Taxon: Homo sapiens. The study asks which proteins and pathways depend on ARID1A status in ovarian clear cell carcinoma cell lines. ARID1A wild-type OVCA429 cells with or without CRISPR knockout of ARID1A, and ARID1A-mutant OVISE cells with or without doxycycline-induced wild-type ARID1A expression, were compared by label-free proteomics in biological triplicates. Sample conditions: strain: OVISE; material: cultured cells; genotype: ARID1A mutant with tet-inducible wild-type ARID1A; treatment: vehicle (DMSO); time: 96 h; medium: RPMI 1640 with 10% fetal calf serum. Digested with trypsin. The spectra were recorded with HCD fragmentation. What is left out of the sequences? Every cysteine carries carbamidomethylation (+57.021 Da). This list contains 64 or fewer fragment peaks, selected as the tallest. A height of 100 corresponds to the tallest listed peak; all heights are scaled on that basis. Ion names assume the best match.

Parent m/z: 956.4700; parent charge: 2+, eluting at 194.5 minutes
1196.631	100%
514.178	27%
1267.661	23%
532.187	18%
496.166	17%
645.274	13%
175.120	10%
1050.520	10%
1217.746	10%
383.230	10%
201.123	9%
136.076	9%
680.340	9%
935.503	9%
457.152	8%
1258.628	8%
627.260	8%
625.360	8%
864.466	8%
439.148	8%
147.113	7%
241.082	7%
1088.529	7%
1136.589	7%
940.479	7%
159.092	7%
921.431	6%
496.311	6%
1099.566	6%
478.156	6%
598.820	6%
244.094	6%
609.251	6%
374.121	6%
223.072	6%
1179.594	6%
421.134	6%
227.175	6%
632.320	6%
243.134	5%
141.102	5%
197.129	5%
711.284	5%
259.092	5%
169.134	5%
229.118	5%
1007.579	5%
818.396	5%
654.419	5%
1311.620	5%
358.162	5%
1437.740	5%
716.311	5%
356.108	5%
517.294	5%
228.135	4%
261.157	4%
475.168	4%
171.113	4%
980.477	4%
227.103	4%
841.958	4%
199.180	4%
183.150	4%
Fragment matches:
147.113  y1
517.294  y5
632.320  y6
818.396  y7
1099.566  y10
1196.631  y11
598.820  y11²⁺
1267.661  y12
259.092  b2
374.121  b3
475.168  b4
532.187  b5
645.274  b6
716.311  b7
1179.594  y11-NH3
241.082  b2-H2O
356.108  b3-H2O
457.152  b4-H2O
514.178  b5-H2O
627.260  b6-H2O
171.113  int GL
201.123  int DL-CO
229.118  int DL
680.340  int PPALWD
159.092  imm W
Shortlist:
1) (+42.01)-ESDTGLAPPALWDLAADK (almost certain)
Formula: C85H130N20O30 | Calculated mass: 1910.9262 Da | Precursor error: -0.4 ppm | Backbone bonds with an ion: 11 of 17 | Neutral mass: 1910.925 Da | Order taken from the database: E1-S2, P9-L11, L14-D17